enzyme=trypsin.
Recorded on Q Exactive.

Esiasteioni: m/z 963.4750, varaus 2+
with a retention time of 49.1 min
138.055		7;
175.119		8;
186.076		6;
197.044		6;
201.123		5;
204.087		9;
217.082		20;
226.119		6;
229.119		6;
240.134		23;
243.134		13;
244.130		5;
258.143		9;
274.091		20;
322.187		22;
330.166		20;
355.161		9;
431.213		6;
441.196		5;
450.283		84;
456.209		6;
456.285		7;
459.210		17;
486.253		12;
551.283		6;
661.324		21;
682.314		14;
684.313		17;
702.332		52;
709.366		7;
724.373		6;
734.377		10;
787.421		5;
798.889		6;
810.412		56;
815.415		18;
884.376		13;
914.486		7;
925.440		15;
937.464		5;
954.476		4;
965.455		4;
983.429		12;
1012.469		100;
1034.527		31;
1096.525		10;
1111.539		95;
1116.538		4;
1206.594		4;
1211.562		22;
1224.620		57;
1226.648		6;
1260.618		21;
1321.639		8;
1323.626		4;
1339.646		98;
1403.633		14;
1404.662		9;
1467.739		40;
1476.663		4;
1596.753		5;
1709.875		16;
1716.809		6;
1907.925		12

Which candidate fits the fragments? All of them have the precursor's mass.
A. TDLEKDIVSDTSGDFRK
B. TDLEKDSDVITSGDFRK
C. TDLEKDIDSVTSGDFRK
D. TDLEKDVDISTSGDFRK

Candidate A: TDLEKDIVSDTSGDFRK. Matched b and y ions stand at 20 for A, 15 for B, 17 for C and 15 for D.

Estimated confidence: 99%
Identified fragments: 201.12 = internal DL-CO; 217.08 = b2; 229.12 = internal DL; 240.13 = internal EK-H2O; 243.13 = internal LE; 244.13 = internal KD; 258.14 = internal EK; 330.17 = b3; 431.21 = a4; 441.20 = b4-H2O; 450.28 = y3; 456.29 = internal KDIV; 459.21 = b4; 486.25 = internal DLEK; 661.32 = y12-H2O++; 684.31 = b6-H2O; 702.33 = b6; 709.37 = y6; 734.38 = y13++; 787.42 = a7; 798.89 = y14++; 810.41 = y7; 815.42 = b7; 914.49 = b8; 925.44 = y8; 954.48 = precursor-H2O++; 1012.47 = y9; 1111.54 = y10; 1116.54 = b10; 1224.62 = y11; 1321.64 = y12-H2O; 1339.65 = y12; 1467.74 = y13; 1476.66 = b14; 1709.88 = y15